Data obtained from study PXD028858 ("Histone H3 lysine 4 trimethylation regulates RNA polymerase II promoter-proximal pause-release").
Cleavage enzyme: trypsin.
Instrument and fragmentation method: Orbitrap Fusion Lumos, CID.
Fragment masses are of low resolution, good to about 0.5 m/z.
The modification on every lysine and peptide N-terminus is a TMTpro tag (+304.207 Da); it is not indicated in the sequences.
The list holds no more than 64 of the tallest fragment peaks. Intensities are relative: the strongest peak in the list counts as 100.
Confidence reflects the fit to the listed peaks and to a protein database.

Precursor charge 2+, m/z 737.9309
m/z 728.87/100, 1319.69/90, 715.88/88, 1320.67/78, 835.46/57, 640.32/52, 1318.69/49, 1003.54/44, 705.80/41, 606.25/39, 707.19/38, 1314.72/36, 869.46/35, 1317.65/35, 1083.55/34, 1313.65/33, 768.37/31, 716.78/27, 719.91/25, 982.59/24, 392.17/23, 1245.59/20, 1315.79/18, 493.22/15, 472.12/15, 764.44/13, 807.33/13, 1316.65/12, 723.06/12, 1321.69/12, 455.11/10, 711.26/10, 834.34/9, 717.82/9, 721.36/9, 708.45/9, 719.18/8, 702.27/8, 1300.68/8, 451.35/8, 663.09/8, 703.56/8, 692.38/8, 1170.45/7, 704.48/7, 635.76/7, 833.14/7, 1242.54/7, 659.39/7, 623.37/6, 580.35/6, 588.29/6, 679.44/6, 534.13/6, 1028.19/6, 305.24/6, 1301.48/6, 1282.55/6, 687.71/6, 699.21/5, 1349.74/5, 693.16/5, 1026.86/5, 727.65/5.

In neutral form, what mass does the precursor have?
Evaluating 2 × (m/z − 1.00728) gives 1473.847 Da.

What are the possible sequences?
1. STLTGAPAPTVR | confident, 99%

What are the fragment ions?
728.87: p-H2O++, 835.46: b6, 640.32: y6, 1003.54: b8, 606.25: b3, 869.46: y9, 1083.55: y11, 768.37: y8, 982.59: y10, 392.17: b1, 493.22: b2, 472.12: y4, 764.44: b5, 455.11: y4-NH3, 711.26: y7, 1300.68: b11, 623.37: y6-NH3, 588.29: b3-H2O, 679.44: a4, 1282.55: b11-H2O

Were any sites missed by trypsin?
It has none.

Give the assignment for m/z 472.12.
That's y4 at m/z 472.12, in other words the last 4 residues (PTVR), charge 1+.